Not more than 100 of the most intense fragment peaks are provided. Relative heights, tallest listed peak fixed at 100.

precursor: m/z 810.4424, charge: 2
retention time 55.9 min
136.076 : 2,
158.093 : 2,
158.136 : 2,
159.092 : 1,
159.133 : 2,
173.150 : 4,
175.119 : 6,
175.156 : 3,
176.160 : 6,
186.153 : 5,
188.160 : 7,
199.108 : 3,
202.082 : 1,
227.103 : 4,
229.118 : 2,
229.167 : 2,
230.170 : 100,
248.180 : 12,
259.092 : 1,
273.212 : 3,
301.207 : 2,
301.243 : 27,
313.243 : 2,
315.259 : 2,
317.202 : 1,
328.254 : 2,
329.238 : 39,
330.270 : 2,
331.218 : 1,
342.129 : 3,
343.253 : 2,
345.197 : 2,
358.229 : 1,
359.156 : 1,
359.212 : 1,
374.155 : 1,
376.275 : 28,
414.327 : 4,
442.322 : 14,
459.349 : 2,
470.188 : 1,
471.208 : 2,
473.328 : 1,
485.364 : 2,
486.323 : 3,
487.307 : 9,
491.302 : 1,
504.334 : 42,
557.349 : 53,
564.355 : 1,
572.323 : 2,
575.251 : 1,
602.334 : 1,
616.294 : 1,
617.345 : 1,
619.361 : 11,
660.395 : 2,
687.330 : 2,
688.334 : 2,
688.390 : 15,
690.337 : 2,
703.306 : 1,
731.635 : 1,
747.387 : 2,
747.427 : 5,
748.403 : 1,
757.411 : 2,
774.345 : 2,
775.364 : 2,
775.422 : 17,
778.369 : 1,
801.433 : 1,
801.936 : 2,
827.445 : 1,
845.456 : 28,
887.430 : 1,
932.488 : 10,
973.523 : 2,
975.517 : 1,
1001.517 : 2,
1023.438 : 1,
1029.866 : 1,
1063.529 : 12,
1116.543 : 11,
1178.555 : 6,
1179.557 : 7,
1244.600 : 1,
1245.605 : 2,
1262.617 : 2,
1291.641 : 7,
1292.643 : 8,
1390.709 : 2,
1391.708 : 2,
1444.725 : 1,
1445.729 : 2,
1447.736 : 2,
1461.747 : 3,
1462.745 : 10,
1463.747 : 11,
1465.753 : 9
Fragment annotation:
| m/z | ion |
|---|---|
| 376.275 | y1 |
| 504.334 | y2 |
| 619.361 | y3 |
| 748.403 | y4 |
| 845.456 | y5 |
| 932.488 | y6 |
| 1063.529 | y7 |
| 1178.555 | y8 |
| 1291.641 | y9 |
| 329.238 | b1 |
| 442.322 | b2 |
| 557.349 | b3 |
| 688.390 | b4 |
| 775.422 | b5 |
| 1001.517 | b7 |
| 1116.543 | b8 |
| 1244.600 | b9 |
| 486.323 | y2-H2O |
| 487.307 | y2-NH3 |
| 602.334 | y3-NH3 |
| 827.445 | y5-H2O |
| 757.411 | b5-H2O |
| 301.243 | a1 |
| 414.327 | a2 |
| 660.395 | a4 |
| 747.427 | a5 |
| 973.523 | a7 |
| 801.433 | precursor-H2O^2+ |
| 199.108 | internal PE-CO |
| 227.103 | internal PE |
| 229.118 | internal ID |
| 342.129 | internal PED |
| 470.188 | internal PEDQ |
| 230.170 | intact tag |
| 801.936 | precursor-H2O^2+ iso1 |
| 1179.557 | y8 iso1 |
| 1245.605 | b9 iso1 |
| 1292.643 | y9 iso1 |
Leading candidate: (+229.16)-VIDMSPEDQK(+229.16)
How sure: 99%
Theoretical neutral mass: 1618.8642 Da | Precursor error: +3.7 ppm | Backbone bonds with an ion: 9 of 9 | Observed mass: 1618.870 Da

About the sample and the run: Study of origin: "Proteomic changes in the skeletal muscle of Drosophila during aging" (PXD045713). The specimen is from Drosophila melanogaster. The sample: run type: fraction series; strain: w1118; material: thorax (skeletal muscle), male; mixed conditions: age 1 week and 8 weeks; fraction: 13. The proteins underwent trypsin digestion. The instrument in this experiment was Orbitrap Fusion; ions were fragmented by HCD.